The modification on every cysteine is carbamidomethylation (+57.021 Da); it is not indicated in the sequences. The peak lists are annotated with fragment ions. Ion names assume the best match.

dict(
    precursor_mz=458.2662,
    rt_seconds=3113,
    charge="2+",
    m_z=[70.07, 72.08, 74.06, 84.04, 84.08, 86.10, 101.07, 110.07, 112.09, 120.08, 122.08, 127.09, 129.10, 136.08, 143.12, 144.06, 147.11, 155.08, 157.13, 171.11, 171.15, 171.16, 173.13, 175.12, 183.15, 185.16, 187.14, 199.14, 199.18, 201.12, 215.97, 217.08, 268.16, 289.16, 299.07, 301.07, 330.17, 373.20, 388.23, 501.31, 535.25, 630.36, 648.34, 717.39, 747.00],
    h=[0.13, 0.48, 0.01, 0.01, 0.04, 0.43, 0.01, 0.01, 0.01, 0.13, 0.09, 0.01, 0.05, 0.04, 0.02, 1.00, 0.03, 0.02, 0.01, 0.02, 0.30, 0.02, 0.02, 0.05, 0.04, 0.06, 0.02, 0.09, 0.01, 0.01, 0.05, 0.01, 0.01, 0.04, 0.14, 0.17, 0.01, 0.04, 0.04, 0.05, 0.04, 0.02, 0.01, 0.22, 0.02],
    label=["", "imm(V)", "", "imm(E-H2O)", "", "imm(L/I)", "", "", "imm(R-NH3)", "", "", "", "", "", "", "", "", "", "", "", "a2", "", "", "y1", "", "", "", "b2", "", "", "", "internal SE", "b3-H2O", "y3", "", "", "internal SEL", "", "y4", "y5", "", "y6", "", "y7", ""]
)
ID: VVSELVGGR [near certain]
Formula: C39H70N12O13
Error: -0.7 ppm
Matched intensity: 44%
Bond coverage: 6 of 8
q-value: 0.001
Observed mass: 914.518 Da

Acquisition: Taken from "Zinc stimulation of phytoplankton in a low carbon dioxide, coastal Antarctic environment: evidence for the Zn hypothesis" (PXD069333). Shipboard incubation experiments with natural coastal Antarctic phytoplankton communities tested whether zinc, iron and vitamin B12 limit growth. Seawater was amended with iron, zinc, B12, combinations, or the iron chelator desferrioxamine B, and the biomass was analysed by metaproteomics to detect zinc and iron stress proteins. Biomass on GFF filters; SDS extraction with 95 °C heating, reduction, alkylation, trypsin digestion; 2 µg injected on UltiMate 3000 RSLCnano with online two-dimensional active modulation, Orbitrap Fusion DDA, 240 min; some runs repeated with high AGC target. Sample details: organism: marine phytoplankton community (marine metagenome); material: seawater particulate biomass on GFF filter; setting: coastal Antarctic surface ocean, shipboard incubation; treatment: iron + zinc. Proteins were digested with trypsin. MS instrument: Orbitrap Fusion.